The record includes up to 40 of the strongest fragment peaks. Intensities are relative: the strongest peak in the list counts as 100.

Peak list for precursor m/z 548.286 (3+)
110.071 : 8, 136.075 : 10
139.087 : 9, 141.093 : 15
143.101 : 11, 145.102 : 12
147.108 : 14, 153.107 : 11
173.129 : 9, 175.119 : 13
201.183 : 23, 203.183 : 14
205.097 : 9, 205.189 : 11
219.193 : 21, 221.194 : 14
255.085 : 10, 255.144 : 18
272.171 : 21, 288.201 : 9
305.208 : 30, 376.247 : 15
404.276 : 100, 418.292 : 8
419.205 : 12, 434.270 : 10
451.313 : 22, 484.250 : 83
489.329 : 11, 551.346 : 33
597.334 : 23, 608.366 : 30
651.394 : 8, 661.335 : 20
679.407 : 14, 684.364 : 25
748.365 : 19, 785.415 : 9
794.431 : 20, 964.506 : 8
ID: [iTRAQ8plex]-VFGADTSLEM[Oxidation]PR (firm)
Monoisotopic mass: 1641.8339 Da
Explained intensity: 60%
Bonds covered: 10 of 11
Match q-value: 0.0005
From protein: Uncharacterized protein (PHATRDRAFT_54686, B7G2A6)
Protein positions: 344-355
Precursor neutral mass: 1641.836 Da
Stretches of unproven order: L8-E9
Assigned peaks: y1 = 175.119 | internal FG = 205.097 | y2-NH3 = 255.144 | y2 = 272.171 | b1 = 404.276 | y3 = 419.205 | y4-CH4SO = 484.250 | b2 = 551.346 | y5-CH4SO = 597.334 | b3 = 608.366 | y5 = 661.335 | b4 = 679.407 | y6-CH4SO = 684.364 | y6 = 748.365 | y7-CH4SO = 785.415 | b5 = 794.431 | b7-H2O = 964.506

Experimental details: The sample originates from Phaeodactylum tricornutum. Sample details: material: cells. Proteins were cut into peptides with trypsin. MS instrument: LTQ Orbitrap Velos.